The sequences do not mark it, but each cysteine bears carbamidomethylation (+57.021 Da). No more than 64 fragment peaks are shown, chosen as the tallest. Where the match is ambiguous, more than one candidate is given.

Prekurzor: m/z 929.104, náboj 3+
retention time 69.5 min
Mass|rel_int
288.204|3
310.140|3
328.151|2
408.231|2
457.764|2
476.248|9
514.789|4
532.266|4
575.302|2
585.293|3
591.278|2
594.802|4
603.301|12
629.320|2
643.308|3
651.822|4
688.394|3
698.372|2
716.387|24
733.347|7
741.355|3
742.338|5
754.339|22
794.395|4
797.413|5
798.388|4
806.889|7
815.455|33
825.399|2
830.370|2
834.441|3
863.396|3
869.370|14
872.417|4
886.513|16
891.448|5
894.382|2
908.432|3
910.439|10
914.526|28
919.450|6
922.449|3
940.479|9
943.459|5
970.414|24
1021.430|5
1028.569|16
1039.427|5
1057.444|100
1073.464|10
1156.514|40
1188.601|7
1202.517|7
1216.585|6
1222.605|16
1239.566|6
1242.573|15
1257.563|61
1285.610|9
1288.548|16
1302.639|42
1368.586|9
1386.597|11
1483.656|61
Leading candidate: SLGHHAIVVNCNPETVSTDYDVSDR (0.99)
Chemical formula: C116H181N35O43S; Monoisotopic mass: 2784.2773 Da; Intensity explained: 77%; Neutral mass: 2784.290 Da
Labelled peaks: {"310.140": "internal PET-H2O", "328.151": "internal PET", "408.231": "b8^2", "457.764": "b9^2", "476.248": "y4", "514.789": "b10^2", "532.266": "b5", "575.302": "a6", "585.293": "b6-H2O", "591.278": "y5", "594.802": "b11^2", "603.301": "b6", "643.308": "b12-NH3^2", "651.822": "b12^2", "688.394": "a7", "698.372": "b7-H2O", "716.387": "b7", "742.338": "y13^2", "754.339": "y6", "806.889": "b15-NH3^2", "815.455": "b8", "869.370": "y7", "914.526": "b9", "970.414": "y8", "1028.569": "b10", "1039.427": "y9-H2O", "1057.444": "y9", "1156.514": "y10", "1188.601": "b11", "1239.566": "y11-H2O", "1257.563": "y11", "1285.610": "b12-NH3", "1302.639": "b12", "1368.586": "y12-H2O", "1386.597": "y12", "1483.656": "y13"}

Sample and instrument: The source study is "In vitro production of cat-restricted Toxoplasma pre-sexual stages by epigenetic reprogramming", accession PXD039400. Species in the dataset: Homo sapiens and Toxoplasma gondii RH. Conditions of this sample: strain: RH AP2XII-1 mAID / AP2XI-2 mAID; material: infected human foreskin fibroblast cells; genotype: AP2XII-1 and AP2XI-2 conditional double knockdown (auxin-inducible degron); treatment: indole-3-acetic acid (AP2 depletion); time: 48 h; medium: DMEM with 10% fetal bovine serum. Protease: trypsin. Instrument of acquisition: Q Exactive HF.